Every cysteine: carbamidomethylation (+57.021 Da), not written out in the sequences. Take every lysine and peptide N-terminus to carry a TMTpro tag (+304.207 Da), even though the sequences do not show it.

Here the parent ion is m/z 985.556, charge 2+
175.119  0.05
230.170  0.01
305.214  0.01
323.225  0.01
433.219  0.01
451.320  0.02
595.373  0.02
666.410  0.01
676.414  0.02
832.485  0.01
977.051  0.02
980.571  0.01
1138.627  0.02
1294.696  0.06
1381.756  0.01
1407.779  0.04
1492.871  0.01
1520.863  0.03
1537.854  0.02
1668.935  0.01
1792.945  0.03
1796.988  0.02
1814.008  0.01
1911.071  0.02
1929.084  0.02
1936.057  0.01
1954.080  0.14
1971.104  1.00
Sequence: ERLEYLGEIIFQR (prob. 0.90)
Mods: only the fixed ones; Calculated mass: 1969.0958 Da; Share of listed intensity explained: 16%; Bond coverage: 5 of 12; Neutral mass: 1969.097 Da; Order not fixed by the main ion series: E1-E4, Y5-E8, F11-Q12
Identified fragments: 175.12 (y1) | 305.21 (cleaved tag) | 433.22 (y3-NH3) | 676.41 (y5) | 832.49 (b4) | 1138.63 (y9) | 1294.70 (b8) | 1407.78 (b9) | 1492.87 (a10) | 1520.86 (b10)

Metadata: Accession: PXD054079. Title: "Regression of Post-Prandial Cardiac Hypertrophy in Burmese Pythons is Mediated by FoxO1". The sample is from Python bivittatus. Recorded for this sample: material: heart ventricle tissue; mixed: pooled feeding timepoints (TMT multiplex). Protease for the digest: trypsin. The instrument used was Q Exactive HF-X. Where isotope peaks gave a fragment's charge, it was converted to its singly charged m/z.